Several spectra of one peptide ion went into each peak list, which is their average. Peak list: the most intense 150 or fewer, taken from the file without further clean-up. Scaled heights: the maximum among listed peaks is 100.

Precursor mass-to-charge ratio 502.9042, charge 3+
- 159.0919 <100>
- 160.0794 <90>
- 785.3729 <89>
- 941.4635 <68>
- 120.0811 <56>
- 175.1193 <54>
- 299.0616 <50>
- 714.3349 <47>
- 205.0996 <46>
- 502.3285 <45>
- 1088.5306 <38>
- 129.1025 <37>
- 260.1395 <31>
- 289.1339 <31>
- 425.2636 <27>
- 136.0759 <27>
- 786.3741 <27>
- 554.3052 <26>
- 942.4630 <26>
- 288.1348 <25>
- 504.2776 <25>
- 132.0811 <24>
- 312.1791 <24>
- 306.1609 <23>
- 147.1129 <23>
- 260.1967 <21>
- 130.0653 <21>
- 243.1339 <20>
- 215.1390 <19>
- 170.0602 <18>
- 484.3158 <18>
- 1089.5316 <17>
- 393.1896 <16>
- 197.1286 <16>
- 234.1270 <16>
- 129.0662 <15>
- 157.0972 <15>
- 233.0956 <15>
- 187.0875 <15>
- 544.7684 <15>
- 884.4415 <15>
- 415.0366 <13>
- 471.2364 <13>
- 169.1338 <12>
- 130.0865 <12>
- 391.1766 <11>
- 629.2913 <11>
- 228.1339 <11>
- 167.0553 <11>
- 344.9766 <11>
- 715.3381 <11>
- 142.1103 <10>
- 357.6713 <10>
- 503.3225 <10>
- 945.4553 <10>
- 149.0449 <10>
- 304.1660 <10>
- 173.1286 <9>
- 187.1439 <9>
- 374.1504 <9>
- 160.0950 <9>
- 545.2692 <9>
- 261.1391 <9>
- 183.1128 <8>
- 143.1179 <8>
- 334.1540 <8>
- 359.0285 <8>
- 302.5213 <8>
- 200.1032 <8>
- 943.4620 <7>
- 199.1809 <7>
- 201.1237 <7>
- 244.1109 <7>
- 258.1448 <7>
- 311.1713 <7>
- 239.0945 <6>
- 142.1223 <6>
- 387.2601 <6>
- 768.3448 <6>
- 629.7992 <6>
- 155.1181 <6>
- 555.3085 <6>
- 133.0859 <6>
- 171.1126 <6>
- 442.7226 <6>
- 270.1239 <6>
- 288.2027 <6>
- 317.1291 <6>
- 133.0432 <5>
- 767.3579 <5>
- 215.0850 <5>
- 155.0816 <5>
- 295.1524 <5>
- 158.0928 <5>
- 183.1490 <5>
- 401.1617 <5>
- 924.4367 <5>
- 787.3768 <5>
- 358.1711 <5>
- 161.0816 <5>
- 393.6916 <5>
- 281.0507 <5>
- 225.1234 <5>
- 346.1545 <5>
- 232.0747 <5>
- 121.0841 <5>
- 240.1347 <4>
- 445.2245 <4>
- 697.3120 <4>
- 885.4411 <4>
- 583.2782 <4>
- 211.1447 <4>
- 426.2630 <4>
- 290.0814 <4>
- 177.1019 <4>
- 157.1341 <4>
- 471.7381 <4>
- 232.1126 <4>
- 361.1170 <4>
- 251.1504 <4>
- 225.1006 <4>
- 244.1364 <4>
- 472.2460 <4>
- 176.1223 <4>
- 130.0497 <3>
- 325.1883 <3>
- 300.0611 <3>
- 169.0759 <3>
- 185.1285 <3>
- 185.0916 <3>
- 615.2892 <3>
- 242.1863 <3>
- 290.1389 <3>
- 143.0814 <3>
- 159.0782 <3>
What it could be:
1. MTWFGVAC(+57.02)ELHR, 0.99
PTMs: carbamidomethylation on C8
Chemical formula: C67H99N19O17S2
Source protein: Probable hydrolase YcaC (ycaC, P21367)
Residues: 163-174
Species: Escherichia coli
Residues the ladder does not order: M1-T2
Ions assigned: 175.1193 = y1+, 312.1791 = y2+, 425.2636 = y3+, 554.3052 = y4+, 714.3349 = y5+, 357.6713 = y5++, 785.3729 = y6+, 393.1896 = y6++, 884.4415 = y7+, 442.7226 = y7++, 941.4635 = y8+, 471.2364 = y8++, 1088.5306 = y9+, 544.7684 = y9++, 233.0956 = b2+, 158.0928 = y1-NH3+, 295.1524 = y2-NH3+, 697.3120 = y5-NH3+, 767.3579 = y6-H2O+, 768.3448 = y6-NH3+, 924.4367 = y8-NH3+, 629.2913 = y10-NH3++, 215.0850 = b2-H2O+, 401.1617 = b3-H2O+, 205.0996 = a2+, 391.1766 = a3+, 129.1025 = int. GV-CO, 143.1179 = int. VA-CO, 157.0972 = int. GV, 171.1126 = int. VA, 215.1390 = int. EL-CO, 225.1234 = int. EL-H2O, 228.1339 = int. GVA, 232.0747 = int. AC(+57.02), 243.1339 = int. EL, 251.1504 = int. LH, 260.1395 = int. TW-CO, 270.1239 = int. TW-H2O, 288.1348 = int. TW, 290.0814 = int. C(+57.02)E, 304.1660 = int. FGV, 306.1609 = int. WF-CO, 334.1540 = int. WF, 361.1170 = int. AC(+57.02)E, 120.0811 = Imm-F, 133.0432 = Imm-C(cam), 159.0919 = Imm-W, 121.0841 = Imm-F M+1, 160.0950 = Imm-W M+1, 176.1223 = y1+ M+1, 244.1364 = int. EL M+1, 261.1391 = int. TW-CO M+1, 358.1711 = y5++ M+1, 393.6916 = y6++ M+1, 426.2630 = y3+ M+1, 471.7381 = y8++ M+1, 472.2460 = y8++ M+2, 545.2692 = y9++ M+1, 555.3085 = y4+ M+1, 629.7992 = y10-NH3++ M+1, 715.3381 = y5+ M+1, 786.3741 = y6+ M+1, 787.3768 = y6+ M+2, 885.4411 = y7+ M+1, 942.4630 = y8+ M+1, 943.4620 = y8+ M+2, 1089.5316 = y9+ M+1

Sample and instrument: The sample analysed here came from Escherichia coli. Ion dissociation was performed by HCD.